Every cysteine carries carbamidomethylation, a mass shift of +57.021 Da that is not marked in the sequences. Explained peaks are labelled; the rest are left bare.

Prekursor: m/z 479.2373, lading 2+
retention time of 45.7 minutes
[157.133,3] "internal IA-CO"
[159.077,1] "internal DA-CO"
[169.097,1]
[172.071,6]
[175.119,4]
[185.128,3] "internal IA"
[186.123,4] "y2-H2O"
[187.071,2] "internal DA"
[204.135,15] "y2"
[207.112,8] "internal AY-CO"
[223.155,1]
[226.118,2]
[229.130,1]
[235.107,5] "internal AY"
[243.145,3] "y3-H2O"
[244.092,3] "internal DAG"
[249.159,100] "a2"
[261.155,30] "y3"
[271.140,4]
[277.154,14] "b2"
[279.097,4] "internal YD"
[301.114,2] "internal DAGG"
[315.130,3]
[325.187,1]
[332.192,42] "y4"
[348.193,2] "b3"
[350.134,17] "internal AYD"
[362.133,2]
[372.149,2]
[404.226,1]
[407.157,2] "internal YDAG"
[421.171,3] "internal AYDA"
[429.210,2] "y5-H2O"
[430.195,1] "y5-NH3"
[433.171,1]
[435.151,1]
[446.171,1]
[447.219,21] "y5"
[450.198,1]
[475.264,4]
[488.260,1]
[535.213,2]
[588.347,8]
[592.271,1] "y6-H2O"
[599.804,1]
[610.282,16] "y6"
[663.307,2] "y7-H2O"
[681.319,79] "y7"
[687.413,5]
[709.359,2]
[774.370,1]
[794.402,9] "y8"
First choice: YIAYDAGGK
ID confidence: 99%
Mods: none; Molecular formula: C44H64N10O14; Precursor error: -0.3 ppm; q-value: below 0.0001; From protein: Bordetella uptake gene family protein (SPO0186, Q5LWY4); Location: 186-194; Measured neutral mass: 956.460 Da; Order taken from the database: G8-K9

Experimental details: Species listed for the study: Alteromonas macleodii and Ruegeria pomeroyi DSS-3. Experimental condition: strain: DSS-3; material: cells; medium: acetate. The digestion used trypsin. Instrument = Orbitrap Fusion.